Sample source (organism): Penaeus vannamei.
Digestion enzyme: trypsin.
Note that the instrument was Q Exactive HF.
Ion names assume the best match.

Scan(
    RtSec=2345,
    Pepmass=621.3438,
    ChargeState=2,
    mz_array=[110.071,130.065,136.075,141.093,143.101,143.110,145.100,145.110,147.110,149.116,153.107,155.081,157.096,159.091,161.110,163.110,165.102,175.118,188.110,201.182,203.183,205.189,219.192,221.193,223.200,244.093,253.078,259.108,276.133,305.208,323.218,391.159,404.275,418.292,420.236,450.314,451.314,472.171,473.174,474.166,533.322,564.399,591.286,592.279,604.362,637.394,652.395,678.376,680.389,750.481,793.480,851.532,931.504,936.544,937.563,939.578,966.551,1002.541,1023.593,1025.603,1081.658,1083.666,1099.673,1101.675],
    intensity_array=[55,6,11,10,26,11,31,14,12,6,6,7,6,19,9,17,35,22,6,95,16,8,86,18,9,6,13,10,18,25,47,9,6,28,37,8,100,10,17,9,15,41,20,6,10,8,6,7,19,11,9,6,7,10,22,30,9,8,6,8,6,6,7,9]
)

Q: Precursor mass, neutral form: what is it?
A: 1240.673 Da, i.e. (m/z − 1.00728) × 2.

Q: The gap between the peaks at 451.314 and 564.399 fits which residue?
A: A difference of 113.085 is observed; it matches leucine or isoleucine (L/I), residue mass 113.084.

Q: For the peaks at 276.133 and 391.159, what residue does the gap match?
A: Delta = 115.026; match: aspartate (D) (residue mass 115.027).

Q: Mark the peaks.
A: 451.314 (y1); 564.399 (y2); 750.481 (y3); 851.532 (y4); 966.551 (y5); 276.133 (b2); 391.159 (b3); 259.108 (b2-NH3); 159.091 (imm(W))

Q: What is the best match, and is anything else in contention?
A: FQDTWLK(itraq8)
Chance of being right: 0.98

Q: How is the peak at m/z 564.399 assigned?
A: The peak at m/z 564.399 comes from y2, that is, the last 2 residues (LK), charge 1+.

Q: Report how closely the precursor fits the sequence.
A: The theoretical m/z is 621.3452, which gives an error of -2.3 ppm.